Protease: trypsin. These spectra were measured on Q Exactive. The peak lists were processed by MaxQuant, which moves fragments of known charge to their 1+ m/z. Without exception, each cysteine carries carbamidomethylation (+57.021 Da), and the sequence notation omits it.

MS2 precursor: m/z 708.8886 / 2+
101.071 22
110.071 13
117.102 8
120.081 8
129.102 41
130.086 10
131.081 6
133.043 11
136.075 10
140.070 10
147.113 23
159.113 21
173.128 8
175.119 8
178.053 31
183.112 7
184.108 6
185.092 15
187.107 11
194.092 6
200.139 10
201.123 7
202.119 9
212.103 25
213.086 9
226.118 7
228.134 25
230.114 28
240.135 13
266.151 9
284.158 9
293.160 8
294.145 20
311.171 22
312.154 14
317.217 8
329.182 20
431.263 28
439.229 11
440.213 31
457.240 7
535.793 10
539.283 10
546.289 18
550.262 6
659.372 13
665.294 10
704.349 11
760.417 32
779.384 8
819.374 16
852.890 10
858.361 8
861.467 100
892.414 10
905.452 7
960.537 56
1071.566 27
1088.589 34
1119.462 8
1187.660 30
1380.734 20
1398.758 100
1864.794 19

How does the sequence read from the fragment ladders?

Neutral precursor mass: 1415.763 Da, from m/z 708.8886 at charge 2+.

y ladder, starting at 19.018 for water plus a proton, read from the C-terminus:
y1 147.113: +128.095 = K
y3 317.217: +170.104 = a gap that fits A + V, or G + L/I (order open)
y4 431.263: +114.046 = N
y5 546.289: +115.026 = D
y6 659.372: +113.083 = L/I
y7 760.417: +101.045 = T
y8 861.467: +101.050 = T
y9 960.537: +99.070 = V
y10 1088.589: +128.052 = Q
y11 1187.660: +99.071 = V
Remainder from the last y ion to MH+: 229.11 = a gap that fits Q + T (order open)

b series from the N-terminal end, starting value H+ (1.007):
b2 230.114: +229.107 = a gap that fits Q + T (order open)
b3 329.182: +99.068 = V
b4 457.240: +128.058 = Q

That gives (229.107 Da)VQVTTLDN(170.104 Da)K; these steps do not settle the rest. L is written for L/I.

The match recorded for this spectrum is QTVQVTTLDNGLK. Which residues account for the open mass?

229.107 = QT (calculated 229.106)
170.104 = GL (calculated 170.106)
The whole peptide comes to 1415.762 Da, against 1415.763 measured.

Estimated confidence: confident
Annotated peaks: y8+ (861.467) | y9+ (960.537) | y1-H2O+ (129.102) | y10+ (1088.589) | y7+ (760.417) | b4-NH3+ (440.213) | y11+ (1187.660) | y4+ (431.263) | b2+ (230.114) | y10-NH3+ (1071.566) | b2-H2O+ (212.103) | internal-VQ (228.134) | y1+ (147.113) | a1+ (101.071) | b3-H2O+ (311.171) | b3+ (329.182) | y5+ (546.289) | b3-NH3+ (312.154) | y6+ (659.372) | b4-H2O+ (439.229) | y1-NH3+ (130.086) | internal-VQ-CO (200.139) | y10-H2O++ (535.793) | b5-NH3+ (539.283) | a2+ (202.119) | b2-NH3+ (213.086) | y3+ (317.217) | internal-TV-CO (173.128) | internal-TV (201.123) | b4+ (457.240) | internal-TV-H2O (183.112)